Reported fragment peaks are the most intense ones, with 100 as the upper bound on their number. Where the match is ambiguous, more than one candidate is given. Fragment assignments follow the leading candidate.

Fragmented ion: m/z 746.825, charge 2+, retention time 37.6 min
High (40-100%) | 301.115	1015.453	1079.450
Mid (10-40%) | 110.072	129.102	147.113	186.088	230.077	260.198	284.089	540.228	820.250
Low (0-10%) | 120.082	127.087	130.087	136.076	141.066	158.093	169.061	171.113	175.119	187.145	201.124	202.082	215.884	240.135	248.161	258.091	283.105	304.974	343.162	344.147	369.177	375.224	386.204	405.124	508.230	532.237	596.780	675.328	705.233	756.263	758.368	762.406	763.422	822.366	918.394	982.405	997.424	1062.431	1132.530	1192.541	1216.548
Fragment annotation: 147.113 [y1], 260.198 [y2], 375.224 [y3], 675.328 [y6], 822.366 [y7], 982.405 [y8], 1079.450 [y9], 540.228 [y9++], 1192.541 [y10], 186.088 [b2], 301.115 [b3], 129.102 [y1-H2O], 130.087 [y1-NH3], 758.368 [y7-CH4SO], 918.394 [y8-CH4SO], 1015.453 [y9-CH4SO], 1062.431 [y9-NH3], 508.230 [y9-CH4SO++], 169.061 [b2-NH3], 283.105 [b3-H2O], 284.089 [b3-NH3], 158.093 [a2], 202.082 [internal-ND-CO], 230.077 [internal-ND], 258.091 [internal-PC[Carbamidomethyl]], 343.162 [internal-NDL], 344.147 [internal-DDL], 405.124 [internal-PC[Carbamidomethyl]M[Oxidation]], 705.233 [internal-PC[Carbamidomethyl]M[Oxidation]NAD]
Rank 1: ANDLPC[Carbamidomethyl]M[Oxidation]NADDLK
Match confidence: 0.99
Modified residues: carbamidomethylation on C6 and oxidation on M7
Molecular formula: C59H97N17O24S2
Calculated monoisotopic mass: 1491.6334 Da
Explained intensity: 76%
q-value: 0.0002
Protein match: Ribosomal protein (DPMN_054621, A0A9D4CQ79)
Precursor neutral mass: 1491.635 Da
Order taken from the database: A1-N2, N8-D10

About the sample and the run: The sample derives from Dreissena polymorpha. The protease here was trypsin. These spectra were measured on Q Exactive HF.